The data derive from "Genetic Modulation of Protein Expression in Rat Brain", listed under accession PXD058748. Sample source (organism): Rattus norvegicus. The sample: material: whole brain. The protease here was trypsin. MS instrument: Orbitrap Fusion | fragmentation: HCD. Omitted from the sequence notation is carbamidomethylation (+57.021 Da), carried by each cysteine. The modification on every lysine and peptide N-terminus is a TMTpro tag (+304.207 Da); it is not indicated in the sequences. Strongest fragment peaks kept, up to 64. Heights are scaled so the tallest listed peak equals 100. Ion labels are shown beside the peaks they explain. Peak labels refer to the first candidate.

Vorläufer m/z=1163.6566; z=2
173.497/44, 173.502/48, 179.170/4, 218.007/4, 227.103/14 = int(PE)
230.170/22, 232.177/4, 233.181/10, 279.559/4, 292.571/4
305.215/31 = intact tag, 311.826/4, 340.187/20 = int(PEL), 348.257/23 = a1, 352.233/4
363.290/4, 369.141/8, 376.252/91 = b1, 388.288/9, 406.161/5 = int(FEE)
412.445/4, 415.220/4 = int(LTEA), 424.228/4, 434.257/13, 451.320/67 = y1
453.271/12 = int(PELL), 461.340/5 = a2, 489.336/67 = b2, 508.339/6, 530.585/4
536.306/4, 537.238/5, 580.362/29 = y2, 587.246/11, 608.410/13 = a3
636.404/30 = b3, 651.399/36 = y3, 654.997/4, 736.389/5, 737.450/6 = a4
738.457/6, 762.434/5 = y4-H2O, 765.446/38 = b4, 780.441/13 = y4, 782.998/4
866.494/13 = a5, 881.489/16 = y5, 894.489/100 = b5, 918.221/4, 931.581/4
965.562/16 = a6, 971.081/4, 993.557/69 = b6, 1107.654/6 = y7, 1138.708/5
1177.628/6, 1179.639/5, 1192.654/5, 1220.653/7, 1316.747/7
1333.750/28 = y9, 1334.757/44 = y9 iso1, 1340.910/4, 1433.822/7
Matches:
- ALFEEVPELLTEAEK	secure, 99%
Modified residues: only the fixed ones; Calculated monoisotopic mass: 2325.2965 Da; Error: +0.9 ppm; Matched intensity: 73%; Cleavages seen: 12 of 14; Protein's organism: Rattus norvegicus; Measured neutral mass: 2325.299 Da